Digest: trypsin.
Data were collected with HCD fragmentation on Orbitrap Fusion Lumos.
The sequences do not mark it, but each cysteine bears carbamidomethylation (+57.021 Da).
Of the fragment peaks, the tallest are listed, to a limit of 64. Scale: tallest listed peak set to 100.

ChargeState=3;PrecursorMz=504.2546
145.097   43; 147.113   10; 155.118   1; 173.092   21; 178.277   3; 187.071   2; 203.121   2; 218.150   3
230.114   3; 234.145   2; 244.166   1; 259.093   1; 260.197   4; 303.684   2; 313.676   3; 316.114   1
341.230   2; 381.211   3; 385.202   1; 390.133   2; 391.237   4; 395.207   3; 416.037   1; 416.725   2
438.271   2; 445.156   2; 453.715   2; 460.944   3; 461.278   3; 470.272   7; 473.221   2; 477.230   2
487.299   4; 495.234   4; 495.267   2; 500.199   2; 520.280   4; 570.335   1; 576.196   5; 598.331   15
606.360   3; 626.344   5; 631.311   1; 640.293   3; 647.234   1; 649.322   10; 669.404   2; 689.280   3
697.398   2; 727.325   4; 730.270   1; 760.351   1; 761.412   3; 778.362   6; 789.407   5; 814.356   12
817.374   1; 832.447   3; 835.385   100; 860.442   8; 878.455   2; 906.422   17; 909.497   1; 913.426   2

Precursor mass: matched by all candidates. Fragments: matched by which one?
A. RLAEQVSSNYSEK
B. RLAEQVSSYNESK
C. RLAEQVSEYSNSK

Answer: B

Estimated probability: 0.99
Annotated peaks: 147.113 [y(1)]; 173.092 [y(3)-18^2]; 230.114 [y(4)-18^2]; 234.145 [y(2)]; 341.230 [b(3)]; 470.272 [b(4)]; 477.230 [y(4)]; 570.335 [a(5)]; 598.331 [b(5)]; 640.293 [y(5)]; 669.404 [a(6)]; 697.398 [b(6)]; 727.325 [y(6)]; 814.356 [y(7)]; 913.426 [y(8)]
Looks chimeric with: TAGEEEMIK [z=2] - 260.197 [y(2)]; 391.237 [y(3)]; 520.280 [y(4)]; 649.322 [y(5)]; 778.362 [y(6)]; 835.385 [y(7)]; 906.422 [y(8)]